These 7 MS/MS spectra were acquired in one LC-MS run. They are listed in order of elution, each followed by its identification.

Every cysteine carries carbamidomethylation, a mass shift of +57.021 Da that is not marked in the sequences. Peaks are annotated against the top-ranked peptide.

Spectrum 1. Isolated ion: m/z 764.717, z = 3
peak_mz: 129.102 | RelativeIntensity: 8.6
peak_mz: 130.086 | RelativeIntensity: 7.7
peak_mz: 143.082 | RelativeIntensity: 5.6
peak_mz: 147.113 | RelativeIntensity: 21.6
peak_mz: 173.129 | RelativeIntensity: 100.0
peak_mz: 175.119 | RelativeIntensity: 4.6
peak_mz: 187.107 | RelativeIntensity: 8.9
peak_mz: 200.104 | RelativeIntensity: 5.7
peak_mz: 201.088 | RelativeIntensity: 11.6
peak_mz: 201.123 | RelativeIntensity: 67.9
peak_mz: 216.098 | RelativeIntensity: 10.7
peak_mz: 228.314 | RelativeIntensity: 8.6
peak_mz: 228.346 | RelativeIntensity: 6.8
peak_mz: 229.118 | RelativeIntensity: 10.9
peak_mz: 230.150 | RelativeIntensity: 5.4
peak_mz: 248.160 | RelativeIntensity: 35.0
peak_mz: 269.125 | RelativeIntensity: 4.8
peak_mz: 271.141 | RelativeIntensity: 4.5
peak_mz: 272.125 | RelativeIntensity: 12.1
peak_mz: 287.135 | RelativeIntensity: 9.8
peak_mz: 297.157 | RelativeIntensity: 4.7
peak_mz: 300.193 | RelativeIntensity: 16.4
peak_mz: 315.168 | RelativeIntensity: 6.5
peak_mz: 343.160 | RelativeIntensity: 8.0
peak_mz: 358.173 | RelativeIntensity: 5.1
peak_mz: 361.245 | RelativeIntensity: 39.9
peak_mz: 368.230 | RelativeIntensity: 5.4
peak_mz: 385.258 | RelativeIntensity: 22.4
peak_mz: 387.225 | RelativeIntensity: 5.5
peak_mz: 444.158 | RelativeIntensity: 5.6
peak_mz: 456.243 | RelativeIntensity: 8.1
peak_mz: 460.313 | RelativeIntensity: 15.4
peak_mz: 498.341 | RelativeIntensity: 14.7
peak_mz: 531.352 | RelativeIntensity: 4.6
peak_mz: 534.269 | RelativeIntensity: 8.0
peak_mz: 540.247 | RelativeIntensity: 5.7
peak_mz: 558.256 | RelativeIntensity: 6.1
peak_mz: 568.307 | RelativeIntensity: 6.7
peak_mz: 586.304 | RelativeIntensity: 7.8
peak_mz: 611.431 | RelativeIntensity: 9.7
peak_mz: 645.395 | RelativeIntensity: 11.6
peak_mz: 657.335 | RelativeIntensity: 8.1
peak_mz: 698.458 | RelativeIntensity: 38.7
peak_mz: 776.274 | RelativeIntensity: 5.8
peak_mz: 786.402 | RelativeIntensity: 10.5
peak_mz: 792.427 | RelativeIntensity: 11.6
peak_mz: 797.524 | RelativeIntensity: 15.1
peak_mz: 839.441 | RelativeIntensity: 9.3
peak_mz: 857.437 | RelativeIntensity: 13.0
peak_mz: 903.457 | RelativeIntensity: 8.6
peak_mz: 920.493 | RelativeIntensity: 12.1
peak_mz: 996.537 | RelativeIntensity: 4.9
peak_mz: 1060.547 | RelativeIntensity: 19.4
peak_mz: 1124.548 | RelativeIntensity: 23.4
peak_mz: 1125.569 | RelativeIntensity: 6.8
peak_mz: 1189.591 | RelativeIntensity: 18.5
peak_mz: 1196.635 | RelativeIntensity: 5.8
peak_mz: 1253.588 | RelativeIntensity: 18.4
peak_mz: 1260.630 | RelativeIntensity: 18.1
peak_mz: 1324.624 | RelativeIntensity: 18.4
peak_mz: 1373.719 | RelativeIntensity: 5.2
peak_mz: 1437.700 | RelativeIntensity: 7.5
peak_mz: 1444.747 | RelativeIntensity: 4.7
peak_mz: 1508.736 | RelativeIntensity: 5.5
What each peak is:
175.12  y1
201.12  a2
229.12  b2
271.14  int AQA
368.23  y3-NH3
385.26  y3
498.34  y4
611.43  y5
698.46  y6
797.52  y7
Potential peptides:
- VEAQAFSDTTGDDGTVSIIPLR, very likely
Probably co-isolated: SIVSQAAEALAEGM[Oxidation]QM[Oxidation]NAVLTK/3 at m/z 765.38, with y1 147.11, y2 248.16, b3 300.19, y3 361.25, b4 387.23, y4 460.31, y5 531.35, y6 645.40, b8 786.40, y7 792.43, b9 857.44, y8 920.49, y10 1124.55, y11 1253.59, y12 1324.62

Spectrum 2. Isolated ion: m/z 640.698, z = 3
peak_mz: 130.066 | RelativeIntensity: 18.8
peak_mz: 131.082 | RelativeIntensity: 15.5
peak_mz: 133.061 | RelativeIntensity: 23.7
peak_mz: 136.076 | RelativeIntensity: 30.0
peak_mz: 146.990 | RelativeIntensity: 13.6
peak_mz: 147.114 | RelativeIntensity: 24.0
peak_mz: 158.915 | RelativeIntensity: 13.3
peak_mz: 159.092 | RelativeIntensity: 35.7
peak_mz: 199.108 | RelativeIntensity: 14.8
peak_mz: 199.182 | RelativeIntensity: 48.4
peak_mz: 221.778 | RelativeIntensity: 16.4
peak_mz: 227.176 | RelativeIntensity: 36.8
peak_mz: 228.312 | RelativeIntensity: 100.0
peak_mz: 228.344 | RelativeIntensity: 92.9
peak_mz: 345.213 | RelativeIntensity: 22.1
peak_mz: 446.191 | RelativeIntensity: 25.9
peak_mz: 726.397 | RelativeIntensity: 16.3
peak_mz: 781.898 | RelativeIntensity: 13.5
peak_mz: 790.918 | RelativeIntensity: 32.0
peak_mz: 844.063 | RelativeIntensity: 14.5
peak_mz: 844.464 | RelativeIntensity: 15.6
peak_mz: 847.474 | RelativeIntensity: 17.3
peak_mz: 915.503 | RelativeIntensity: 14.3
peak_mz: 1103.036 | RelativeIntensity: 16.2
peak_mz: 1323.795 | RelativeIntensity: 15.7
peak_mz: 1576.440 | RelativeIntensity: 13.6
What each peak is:
147.11  y1
199.18  a2
227.18  b2
726.40  y15^2+
781.90  y16-H2O^2+
790.92  y16^2+
844.46  y8
847.47  y17^2+
915.50  y9
Potential peptides:
- LLIEASGLAHAAGVIDELK, very likely

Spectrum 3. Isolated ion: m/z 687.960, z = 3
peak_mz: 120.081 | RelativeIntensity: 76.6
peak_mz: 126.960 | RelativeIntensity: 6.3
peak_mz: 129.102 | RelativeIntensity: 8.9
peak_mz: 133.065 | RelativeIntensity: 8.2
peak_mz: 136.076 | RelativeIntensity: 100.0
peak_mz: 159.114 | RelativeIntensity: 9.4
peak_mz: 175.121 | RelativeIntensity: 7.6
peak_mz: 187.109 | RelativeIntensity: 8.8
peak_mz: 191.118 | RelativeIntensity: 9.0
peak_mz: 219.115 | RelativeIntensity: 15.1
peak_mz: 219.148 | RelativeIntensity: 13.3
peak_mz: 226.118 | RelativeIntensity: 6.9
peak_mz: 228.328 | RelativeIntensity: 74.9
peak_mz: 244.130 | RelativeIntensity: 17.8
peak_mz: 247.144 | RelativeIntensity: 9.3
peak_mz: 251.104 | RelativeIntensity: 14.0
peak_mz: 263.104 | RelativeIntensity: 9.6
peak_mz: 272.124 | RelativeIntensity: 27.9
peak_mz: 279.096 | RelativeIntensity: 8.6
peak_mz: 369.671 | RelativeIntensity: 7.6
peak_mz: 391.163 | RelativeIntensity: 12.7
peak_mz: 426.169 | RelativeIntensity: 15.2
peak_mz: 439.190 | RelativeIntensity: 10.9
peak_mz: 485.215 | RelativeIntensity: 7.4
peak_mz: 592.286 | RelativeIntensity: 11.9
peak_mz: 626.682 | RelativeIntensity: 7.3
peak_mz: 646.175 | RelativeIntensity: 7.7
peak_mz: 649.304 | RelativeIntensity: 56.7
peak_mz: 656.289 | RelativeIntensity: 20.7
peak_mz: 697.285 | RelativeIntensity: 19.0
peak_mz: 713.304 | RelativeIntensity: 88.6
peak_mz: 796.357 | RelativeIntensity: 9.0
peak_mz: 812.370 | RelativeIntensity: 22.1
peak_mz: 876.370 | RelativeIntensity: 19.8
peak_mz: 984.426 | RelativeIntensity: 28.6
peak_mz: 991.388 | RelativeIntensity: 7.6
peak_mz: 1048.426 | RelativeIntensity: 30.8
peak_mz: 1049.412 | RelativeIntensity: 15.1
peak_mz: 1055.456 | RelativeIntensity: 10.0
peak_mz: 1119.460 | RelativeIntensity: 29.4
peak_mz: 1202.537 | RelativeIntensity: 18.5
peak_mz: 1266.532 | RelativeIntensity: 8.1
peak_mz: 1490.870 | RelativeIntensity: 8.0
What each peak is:
120.08  imm F
136.08  imm Y
175.12  y1
191.12  int FA-CO
219.12  int FA
244.13  a3
247.14  int FV
263.10  int DF
272.12  b3
391.16  int FAGD
426.17  int YDF
485.22  y3
592.29  y5-CH4SO
649.30  y6-CH4SO
656.29  y5
697.29  b6
713.30  y6
796.36  b7
812.37  y7-CH4SO
876.37  y7
984.43  y9-CH4SO
991.39  y8
1048.43  y9
1055.46  y10-CH4SO
1119.46  y10
1266.53  y11
Potential peptides:
- DGVYDFVFAGDYGGNM[Oxidation]YR, near certain

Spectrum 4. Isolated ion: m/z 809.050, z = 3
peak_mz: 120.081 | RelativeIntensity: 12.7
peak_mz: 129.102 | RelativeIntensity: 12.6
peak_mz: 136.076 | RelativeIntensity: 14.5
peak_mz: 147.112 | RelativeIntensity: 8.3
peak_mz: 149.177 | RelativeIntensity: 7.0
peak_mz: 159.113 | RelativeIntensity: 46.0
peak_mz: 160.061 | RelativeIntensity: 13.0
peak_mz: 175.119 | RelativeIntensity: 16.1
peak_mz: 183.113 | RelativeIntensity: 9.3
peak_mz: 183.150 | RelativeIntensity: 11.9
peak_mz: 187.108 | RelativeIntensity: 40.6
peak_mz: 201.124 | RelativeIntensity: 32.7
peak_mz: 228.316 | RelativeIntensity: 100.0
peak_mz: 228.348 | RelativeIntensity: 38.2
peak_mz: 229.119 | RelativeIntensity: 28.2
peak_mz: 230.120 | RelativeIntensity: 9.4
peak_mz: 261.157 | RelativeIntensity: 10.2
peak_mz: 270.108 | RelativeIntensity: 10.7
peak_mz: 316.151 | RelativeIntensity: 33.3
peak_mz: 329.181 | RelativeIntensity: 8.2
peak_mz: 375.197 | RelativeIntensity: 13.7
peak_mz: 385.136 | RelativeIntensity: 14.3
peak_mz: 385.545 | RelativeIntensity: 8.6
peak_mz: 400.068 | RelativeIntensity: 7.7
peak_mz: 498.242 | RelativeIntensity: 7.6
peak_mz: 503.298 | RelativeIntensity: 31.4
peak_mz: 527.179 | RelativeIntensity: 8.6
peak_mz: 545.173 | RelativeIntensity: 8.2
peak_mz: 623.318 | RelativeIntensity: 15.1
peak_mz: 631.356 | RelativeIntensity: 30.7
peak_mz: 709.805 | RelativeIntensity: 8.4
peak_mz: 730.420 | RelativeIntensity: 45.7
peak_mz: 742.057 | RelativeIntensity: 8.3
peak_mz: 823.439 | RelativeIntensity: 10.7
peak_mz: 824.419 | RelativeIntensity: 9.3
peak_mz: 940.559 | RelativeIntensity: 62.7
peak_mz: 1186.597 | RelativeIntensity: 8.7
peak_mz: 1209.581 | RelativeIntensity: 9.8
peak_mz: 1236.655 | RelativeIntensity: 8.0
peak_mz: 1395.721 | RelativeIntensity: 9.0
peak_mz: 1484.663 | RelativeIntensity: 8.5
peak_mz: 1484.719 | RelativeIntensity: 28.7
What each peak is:
120.08  imm F
136.08  imm Y
175.12  y1
201.12  a2
229.12  b2
230.12  b2 13C
270.11  int PGD
329.18  int GSAL
385.14  int PGDD
503.30  y5
631.36  y6
730.42  y7
940.56  y9
1484.72  y14
Potential peptides:
- DLLSSYDFPGDDCPIVQGSALR, very likely

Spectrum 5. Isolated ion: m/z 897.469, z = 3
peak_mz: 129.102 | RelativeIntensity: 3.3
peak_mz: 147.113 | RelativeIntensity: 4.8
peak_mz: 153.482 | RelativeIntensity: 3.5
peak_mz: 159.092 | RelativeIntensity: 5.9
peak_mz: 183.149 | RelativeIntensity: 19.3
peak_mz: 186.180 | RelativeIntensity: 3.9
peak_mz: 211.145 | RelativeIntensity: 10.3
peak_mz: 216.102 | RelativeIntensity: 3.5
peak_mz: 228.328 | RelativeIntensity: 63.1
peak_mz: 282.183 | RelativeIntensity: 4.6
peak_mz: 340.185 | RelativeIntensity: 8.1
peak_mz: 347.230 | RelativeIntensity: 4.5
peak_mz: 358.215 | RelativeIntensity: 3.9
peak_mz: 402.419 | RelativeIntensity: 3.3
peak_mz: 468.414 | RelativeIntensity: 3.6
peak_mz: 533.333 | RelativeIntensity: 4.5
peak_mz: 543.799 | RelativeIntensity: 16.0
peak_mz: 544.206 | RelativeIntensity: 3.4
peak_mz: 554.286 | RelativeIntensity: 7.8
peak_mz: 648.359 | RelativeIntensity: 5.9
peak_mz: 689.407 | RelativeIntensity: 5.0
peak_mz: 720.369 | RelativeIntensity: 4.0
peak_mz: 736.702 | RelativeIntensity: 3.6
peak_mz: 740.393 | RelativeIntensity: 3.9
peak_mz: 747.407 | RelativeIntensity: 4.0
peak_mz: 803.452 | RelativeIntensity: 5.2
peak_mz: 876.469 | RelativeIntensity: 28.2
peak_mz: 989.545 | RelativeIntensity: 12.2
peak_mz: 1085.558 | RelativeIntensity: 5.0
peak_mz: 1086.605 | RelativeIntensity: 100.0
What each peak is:
129.10  y1-H2O
147.11  y1
183.15  int PI-CO
211.15  int PI
282.18  b3
340.19  int PIE
347.23  y3
358.22  int PIF
533.33  y5
543.80  y10^2+
554.29  int PIEVD
648.36  y6
689.41  b6
720.37  int PIFFNT
803.45  b7
876.47  y8
989.55  y9
1086.61  y10
Potential peptides:
- IAPIFFNTQEDSGALPIEVDVSSLK, very likely

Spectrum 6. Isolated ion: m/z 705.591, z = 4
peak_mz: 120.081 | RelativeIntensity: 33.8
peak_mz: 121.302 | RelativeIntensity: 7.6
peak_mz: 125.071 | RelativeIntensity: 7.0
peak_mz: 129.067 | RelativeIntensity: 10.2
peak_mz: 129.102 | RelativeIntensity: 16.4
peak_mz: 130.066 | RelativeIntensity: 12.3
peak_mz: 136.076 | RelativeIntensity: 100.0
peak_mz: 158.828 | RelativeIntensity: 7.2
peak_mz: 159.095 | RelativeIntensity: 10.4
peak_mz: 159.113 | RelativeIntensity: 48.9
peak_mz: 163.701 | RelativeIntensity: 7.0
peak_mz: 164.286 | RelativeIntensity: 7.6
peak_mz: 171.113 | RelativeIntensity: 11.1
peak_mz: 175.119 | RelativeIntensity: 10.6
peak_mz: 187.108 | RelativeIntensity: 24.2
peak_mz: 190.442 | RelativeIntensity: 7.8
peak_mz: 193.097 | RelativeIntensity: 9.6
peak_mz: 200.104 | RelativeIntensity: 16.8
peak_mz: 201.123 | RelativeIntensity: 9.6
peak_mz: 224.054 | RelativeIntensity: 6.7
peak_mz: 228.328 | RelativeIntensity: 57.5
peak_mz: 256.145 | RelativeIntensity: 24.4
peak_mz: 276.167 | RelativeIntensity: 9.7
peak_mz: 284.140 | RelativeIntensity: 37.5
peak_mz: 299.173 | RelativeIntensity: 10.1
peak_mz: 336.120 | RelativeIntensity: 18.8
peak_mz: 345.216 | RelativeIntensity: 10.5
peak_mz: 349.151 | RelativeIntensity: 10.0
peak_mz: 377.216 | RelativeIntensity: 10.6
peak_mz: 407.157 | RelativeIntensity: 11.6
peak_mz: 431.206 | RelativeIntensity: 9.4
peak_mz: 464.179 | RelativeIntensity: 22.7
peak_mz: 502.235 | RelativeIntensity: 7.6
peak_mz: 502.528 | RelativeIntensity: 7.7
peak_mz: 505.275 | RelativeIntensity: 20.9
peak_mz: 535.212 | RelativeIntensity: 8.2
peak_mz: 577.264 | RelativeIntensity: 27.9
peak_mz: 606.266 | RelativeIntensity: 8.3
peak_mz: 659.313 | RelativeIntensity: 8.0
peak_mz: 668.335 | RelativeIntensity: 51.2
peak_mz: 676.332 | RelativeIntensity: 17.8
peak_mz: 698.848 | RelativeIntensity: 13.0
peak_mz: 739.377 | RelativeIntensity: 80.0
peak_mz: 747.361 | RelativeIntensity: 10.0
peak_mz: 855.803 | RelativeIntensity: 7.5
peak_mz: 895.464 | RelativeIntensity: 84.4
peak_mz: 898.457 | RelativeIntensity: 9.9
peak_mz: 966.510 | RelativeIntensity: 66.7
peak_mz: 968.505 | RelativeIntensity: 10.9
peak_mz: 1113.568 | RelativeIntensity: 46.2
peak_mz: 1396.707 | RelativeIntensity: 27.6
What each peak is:
120.08  imm F
129.07  int AG
136.08  imm Y
171.11  int VA
175.12  y1
200.10  int AQ
256.15  int PW-CO
276.17  y2
284.14  int PW
299.17  int VAQ
336.12  b3
349.15  int GYQ
377.22  y3
407.16  int AGYD
431.21  int PWF
464.18  b4
505.28  y4
577.26  b5
659.31  b6-NH3
668.34  y5
676.33  b6
698.85  y12^2+
739.38  y6
747.36  b7
895.46  y8
966.51  y9
1113.57  y10
1396.71  y12
Potential peptides:
- DGYQIVAQAGYDAAPWFAGVAYQTTR, near certain

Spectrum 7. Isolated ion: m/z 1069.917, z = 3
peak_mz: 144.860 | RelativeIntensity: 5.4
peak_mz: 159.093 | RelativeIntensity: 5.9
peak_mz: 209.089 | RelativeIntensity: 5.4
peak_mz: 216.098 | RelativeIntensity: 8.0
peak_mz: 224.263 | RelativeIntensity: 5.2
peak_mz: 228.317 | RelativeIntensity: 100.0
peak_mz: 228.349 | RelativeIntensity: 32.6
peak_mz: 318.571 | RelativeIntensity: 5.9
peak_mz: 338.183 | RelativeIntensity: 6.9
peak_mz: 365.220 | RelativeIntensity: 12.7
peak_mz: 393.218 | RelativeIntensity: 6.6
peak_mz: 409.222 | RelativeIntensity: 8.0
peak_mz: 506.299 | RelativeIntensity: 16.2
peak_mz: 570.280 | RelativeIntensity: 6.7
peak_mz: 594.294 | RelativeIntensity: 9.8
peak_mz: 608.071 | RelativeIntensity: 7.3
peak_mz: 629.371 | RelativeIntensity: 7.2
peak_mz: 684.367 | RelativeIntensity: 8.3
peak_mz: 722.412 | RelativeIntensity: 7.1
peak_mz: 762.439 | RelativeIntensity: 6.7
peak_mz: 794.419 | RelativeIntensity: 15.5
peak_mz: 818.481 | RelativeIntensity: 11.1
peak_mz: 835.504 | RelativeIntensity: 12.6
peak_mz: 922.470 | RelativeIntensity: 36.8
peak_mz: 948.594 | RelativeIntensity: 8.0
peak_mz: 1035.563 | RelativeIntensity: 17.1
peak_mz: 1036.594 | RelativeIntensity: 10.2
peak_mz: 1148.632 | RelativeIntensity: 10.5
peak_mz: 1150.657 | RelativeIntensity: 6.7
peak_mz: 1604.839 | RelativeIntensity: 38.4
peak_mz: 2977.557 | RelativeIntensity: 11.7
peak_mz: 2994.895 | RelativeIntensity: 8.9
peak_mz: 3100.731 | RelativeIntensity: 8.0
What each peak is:
209.09  b2-NH3
216.10  int NT
338.18  y2
393.22  b4-NH3
409.22  y3
506.30  b5-NH3
570.28  int PETEL
594.29  y5
722.41  b7
794.42  y7
818.48  b8-NH3
835.50  b8
922.47  y8
948.59  b9
1035.56  y9
1148.63  y10
1604.84  y14
Potential peptides:
- QPALLAQLLQQALNTPETELIQSLANAYR, very likely

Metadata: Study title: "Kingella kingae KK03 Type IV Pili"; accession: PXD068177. Sample source (organism): Kingella kingae PYKK081. Sample conditions: strain: KK03; genotype: wild type; material: purified type IV pili; medium: chocolate agar. Protein digestion was performed with trypsin. The data come from Orbitrap Exploris 480.